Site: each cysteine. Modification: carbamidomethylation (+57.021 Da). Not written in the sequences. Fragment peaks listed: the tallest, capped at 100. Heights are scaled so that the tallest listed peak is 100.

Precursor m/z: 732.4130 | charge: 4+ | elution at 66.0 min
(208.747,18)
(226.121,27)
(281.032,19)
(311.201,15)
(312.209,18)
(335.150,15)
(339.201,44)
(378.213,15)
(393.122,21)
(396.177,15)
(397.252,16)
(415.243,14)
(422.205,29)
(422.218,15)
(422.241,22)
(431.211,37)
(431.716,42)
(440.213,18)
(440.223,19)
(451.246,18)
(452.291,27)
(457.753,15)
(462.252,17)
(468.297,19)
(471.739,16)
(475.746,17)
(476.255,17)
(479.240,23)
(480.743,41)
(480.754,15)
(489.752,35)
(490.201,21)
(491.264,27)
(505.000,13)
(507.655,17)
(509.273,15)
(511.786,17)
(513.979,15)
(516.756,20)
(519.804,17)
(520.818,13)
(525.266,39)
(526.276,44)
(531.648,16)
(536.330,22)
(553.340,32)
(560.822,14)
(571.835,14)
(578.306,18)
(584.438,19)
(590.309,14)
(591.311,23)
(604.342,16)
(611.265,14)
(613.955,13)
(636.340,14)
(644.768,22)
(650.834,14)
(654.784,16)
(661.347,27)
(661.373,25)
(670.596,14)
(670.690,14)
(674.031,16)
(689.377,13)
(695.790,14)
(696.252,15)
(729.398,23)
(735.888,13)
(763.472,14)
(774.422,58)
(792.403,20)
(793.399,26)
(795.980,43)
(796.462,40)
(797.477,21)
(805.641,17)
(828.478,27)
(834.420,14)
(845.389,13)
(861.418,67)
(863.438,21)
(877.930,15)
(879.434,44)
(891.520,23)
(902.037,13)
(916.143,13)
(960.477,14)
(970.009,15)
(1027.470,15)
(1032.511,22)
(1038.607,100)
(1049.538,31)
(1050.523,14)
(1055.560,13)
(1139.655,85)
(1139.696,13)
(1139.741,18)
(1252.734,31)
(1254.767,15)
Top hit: QNHVVDVSVAVSTPAGLITPIVFNAHIK
Conf.: 0.98
Runners-up: nothing close
Mods: none
Formula: C133H216N36O38
Precursor mass error: +5.2 ppm
Intensity explained: 38%
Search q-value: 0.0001
Protein match: Dihydrolipoyllysine-residue acetyltransferase component of pyruvate dehydrogenase complex, mitochondrial (DLAT, P10515)
Residues: 505-532
Species: Homo sapiens
Explained peaks:
m/z 1038.607: y9
m/z 1139.655: y10
m/z 861.418: b8-H2O
m/z 339.201: int. PAGL
m/z 879.434: b8
m/z 795.980: y15(2+)
m/z 480.743: b9-H2O(2+)
m/z 525.266: b10(2+)
m/z 431.211: b8-H2O(2+)
m/z 489.752: b9(2+)
m/z 1049.538: b10
m/z 1252.734: y11
m/z 226.121: int. PAG
m/z 828.478: y7
m/z 479.240: b4
m/z 729.398: y6
m/z 1032.511: b10-NH3
m/z 792.403: b7
m/z 516.756: b10-NH3(2+)
m/z 440.223: b8(2+)
m/z 468.297: y4
m/z 578.306: b5
m/z 519.804: y9(2+)
m/z 397.252: y3
m/z 960.477: b9-H2O

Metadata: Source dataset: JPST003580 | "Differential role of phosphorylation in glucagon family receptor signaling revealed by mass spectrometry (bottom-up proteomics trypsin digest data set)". The sample was taken from Homo sapiens. Recorded for this sample: strain: FreeStyle 293-F; material: cells; treatment: GIP (1-42); dose: 1 µM; time: 10 min. The peptides result from digestion with trypsin.